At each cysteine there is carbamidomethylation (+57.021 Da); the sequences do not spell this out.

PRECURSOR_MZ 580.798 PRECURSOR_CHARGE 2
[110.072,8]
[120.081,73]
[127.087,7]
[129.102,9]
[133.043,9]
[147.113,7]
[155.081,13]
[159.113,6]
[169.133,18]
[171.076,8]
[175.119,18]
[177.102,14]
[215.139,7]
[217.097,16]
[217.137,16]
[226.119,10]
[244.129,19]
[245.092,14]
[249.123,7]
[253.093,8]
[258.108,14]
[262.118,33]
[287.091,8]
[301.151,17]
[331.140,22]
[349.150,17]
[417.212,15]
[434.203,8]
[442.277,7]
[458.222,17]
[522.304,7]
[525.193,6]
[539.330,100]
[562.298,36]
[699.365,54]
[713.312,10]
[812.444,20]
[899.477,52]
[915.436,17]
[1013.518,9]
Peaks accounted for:
mz,ion
175.119,y1
442.277,y4
539.330,y5
699.365,y6
812.444,y7
899.477,y8
1013.518,y9
262.118,b2
349.150,b3
522.304,y5-NH3
245.092,b2-NH3
331.140,b3-H2O
127.087,internal-PG-CO
155.081,internal-PG
120.081,F immonium
133.043,C(cam) immonium
Candidate peptides:
1. FNSLCPGPIR, high, 99%
Mods: only the fixed ones
Molecular formula: C51H81N15O14S
Calculated monoisotopic mass: 1159.5808 Da
Intensity explained: 60%
Bond coverage: 7 of 9
Source protein: Short-chain dehydrogenase (A0A0F7SJ65)

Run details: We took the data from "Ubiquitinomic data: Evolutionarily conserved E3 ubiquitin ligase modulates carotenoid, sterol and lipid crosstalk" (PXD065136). Organism: Phaffia rhodozyma. The sample: strain: CBS 6938; genotype: wild type; material: cells; time: 12 h culture; extract: K-ε-GG ubiquitin remnant peptide enrichment. Protein digestion was performed with trypsin. MS/MS on Q Exactive HF-X, fragmentation by HCD.